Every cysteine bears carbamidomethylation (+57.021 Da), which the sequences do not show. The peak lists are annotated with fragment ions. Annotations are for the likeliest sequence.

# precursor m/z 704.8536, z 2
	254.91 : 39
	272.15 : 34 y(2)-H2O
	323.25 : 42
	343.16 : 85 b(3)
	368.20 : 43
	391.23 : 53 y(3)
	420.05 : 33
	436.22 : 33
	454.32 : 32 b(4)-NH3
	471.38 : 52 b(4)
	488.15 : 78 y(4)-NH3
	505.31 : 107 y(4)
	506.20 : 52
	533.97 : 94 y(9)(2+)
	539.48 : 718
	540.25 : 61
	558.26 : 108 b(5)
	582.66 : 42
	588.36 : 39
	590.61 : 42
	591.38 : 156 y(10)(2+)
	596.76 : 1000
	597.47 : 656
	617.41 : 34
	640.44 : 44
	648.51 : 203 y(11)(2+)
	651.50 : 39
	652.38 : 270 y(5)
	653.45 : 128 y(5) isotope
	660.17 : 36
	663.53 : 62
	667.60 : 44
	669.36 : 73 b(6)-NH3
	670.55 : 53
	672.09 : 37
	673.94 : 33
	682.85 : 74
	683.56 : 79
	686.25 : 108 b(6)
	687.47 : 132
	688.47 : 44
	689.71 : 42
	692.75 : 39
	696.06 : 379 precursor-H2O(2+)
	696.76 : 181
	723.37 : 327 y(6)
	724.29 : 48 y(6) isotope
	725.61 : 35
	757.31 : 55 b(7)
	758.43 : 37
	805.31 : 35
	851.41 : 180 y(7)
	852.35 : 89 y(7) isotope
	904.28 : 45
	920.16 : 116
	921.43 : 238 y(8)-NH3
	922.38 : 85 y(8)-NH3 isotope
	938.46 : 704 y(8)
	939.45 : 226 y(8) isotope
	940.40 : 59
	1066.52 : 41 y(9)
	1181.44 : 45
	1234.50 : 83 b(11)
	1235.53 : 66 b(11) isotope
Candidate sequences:
1. INDKSQAFNTDR (prob. 99%)
PTMs: none
Precursor error: +13.0 ppm
Matched intensity: 50%
Backbone bonds with an ion: 10 of 11
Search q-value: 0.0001
Neutral mass: 1407.693 Da
Order taken from the database: T10-D11

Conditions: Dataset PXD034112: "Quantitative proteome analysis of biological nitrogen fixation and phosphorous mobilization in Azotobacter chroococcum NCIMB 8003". Recorded for this sample: organism: Azotobacter chroococcum; strain: NCIMB 8003; material: cells. Proteolytic enzyme: trypsin. Instrument: Orbitrap Fusion (fragmentation by CID). Fragment m/z values are accurate only to about 0.5.